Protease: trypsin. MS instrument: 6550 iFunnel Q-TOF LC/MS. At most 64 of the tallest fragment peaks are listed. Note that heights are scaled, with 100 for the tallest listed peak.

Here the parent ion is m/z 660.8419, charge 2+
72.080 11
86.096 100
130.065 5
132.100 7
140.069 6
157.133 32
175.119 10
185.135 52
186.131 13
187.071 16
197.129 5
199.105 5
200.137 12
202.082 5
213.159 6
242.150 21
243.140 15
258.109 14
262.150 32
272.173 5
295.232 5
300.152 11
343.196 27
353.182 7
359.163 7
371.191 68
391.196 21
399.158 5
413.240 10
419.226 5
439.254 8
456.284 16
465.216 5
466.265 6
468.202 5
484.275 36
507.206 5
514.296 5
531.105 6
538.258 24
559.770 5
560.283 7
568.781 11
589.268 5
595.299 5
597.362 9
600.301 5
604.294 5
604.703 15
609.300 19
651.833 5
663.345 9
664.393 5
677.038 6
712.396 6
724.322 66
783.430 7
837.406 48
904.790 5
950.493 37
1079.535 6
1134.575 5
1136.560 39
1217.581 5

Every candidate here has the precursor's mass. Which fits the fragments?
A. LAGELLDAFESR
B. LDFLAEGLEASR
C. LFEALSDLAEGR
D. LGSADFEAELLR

Final answer: A, LAGELLDAFESR. The b and y ion matches total 18 for A, 3 for B, 2 for C and 2 for D.

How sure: 0.99
Assigned peaks: 175.119 -> y1+, 262.150 -> y2+, 391.196 -> y3+, 538.258 -> y4+, 609.300 -> y5+, 724.322 -> y6+, 837.406 -> y7+, 950.493 -> y8+, 1079.535 -> y9+, 1136.560 -> y10+, 568.781 -> y10++, 604.294 -> y11++, 242.150 -> b3+, 371.191 -> b4+, 484.275 -> b5+, 597.362 -> b6+, 712.396 -> b7+, 783.430 -> b8+, 559.770 -> y10-H2O++, 595.299 -> y11-H2O++, 353.182 -> b4-H2O+, 466.265 -> b5-H2O+, 157.133 -> a2+, 343.196 -> a4+, 456.284 -> a5+, 651.833 -> prec-H2O++, 187.071 -> internal GE, 258.109 -> internal AGE, 300.152 -> internal GEL, 413.240 -> internal GELL, 86.096 -> imm L/I